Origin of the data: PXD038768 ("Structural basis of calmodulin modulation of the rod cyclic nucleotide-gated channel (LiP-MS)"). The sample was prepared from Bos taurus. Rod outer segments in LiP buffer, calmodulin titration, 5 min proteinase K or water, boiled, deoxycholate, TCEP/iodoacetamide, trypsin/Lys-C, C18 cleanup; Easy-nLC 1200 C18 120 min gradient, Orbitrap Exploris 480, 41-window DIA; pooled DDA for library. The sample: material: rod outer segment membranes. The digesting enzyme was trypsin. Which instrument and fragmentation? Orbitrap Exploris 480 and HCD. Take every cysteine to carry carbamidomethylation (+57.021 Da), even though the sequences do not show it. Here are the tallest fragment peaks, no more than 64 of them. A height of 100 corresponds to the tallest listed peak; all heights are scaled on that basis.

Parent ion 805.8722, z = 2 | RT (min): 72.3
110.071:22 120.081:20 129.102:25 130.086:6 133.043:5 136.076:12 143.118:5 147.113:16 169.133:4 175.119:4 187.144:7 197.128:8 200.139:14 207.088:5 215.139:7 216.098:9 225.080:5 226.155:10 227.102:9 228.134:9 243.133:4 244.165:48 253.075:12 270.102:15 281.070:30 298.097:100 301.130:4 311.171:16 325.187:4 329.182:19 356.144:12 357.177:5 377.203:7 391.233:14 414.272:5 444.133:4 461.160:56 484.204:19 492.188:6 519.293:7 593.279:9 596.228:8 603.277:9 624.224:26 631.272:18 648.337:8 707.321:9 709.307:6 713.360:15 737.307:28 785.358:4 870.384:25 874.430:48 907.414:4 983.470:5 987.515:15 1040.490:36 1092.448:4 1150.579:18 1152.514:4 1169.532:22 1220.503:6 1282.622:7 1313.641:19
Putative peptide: CHYYLPEEQFPK
Estimated confidence: very strong, 99%
Mods: only the fixed ones; Molecular formula: C75H103N17O21S; Precursor mass error: +3.9 ppm; Intensity explained: 64%; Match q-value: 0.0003; Organism: Bos taurus; Observed mass: 1609.730 Da; Specificity: one end was not made by the enzyme; Residues whose order the peaks leave open: C1-H2, P6-E7
Assignments:
mz,ion
147.113,y1
244.165,y2
391.233,y3
519.293,y4
648.337,y5
874.430,y7
987.515,y8
1150.579,y9
1313.641,y10
298.097,b2
461.160,b3
624.224,b4
737.307,b5
1092.448,b8
1220.503,b9
129.102,y1-H2O
130.086,y1-NH3
226.155,y2-H2O
133.043,a1
270.102,a2
596.228,a4
709.307,a5
227.102,int(PE)
301.130,int(HY)
356.144,int(PEE)
484.204,int(PEEQ)
631.272,int(PEEQF)
110.071,immonium H
120.081,immonium F
136.076,immonium Y